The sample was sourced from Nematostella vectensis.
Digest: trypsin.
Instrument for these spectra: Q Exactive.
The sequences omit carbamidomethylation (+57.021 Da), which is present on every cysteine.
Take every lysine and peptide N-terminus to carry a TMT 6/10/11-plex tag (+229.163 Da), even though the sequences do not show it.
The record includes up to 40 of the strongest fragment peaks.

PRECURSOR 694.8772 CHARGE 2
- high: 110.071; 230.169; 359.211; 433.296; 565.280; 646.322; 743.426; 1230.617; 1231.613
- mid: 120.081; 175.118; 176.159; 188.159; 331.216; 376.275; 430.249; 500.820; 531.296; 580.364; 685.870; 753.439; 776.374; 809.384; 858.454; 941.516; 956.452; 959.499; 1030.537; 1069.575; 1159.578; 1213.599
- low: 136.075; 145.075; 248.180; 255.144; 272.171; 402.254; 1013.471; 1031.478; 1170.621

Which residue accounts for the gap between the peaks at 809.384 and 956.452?
The spacing comes out at 147.068. That corresponds to phenylalanine (F), residue mass 147.068.

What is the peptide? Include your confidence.
EATDYFGK
Confidence: 0.99

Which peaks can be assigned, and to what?
120.081 imm(F), 136.075 imm(Y), 230.169 whole tag, 331.216 a1, 359.211 b1, 376.275 y1, 402.254 a2, 430.249 b2, 433.296 y2, 531.296 b3, 580.364 y3, 646.322 b4, 685.870 prec-H2O²⁺, 743.426 y4, 809.384 b5, 858.454 y5, 956.452 b6, 959.499 y6, 1013.471 b7, 1030.537 y7